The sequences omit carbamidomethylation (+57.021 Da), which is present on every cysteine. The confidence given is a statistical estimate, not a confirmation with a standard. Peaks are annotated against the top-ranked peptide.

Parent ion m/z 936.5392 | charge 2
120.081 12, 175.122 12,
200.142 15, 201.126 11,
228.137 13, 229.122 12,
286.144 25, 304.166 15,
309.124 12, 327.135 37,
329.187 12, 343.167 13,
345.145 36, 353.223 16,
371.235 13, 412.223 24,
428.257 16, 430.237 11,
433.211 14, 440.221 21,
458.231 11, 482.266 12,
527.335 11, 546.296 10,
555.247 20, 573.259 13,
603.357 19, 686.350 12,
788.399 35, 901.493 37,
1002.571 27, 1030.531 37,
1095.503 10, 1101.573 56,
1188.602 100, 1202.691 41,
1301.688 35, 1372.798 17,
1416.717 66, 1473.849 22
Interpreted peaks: 603.357 -> y6, 1002.571 -> y10, 1202.691 -> y12, 1372.798 -> y14, 1473.849 -> y15, 229.122 -> b2, 286.144 -> b3, 371.235 -> y3-NH3, 428.257 -> y4-NH3, 482.266 -> b5-H2O, 201.126 -> a2, 329.187 -> internal-GITG
Best candidate: EVGITGITVTNALGTGLQK
Confidence: 90%
Alternative assignments: n/a
PTMs: none; Elemental formula: C81H142N22O28; Share of listed intensity explained: 25%; Bond coverage: 7 of 18; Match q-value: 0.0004; Protein match: Nitrogen-regulated PII-like regulator protein (glnK, A0A1D2LXF0); Precursor neutral mass: 1871.064 Da

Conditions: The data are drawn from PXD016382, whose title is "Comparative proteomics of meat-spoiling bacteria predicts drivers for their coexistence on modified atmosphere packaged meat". The sample was digested using trypsin. Precursors were fragmented using HCD; instrument: Q Exactive HF-X.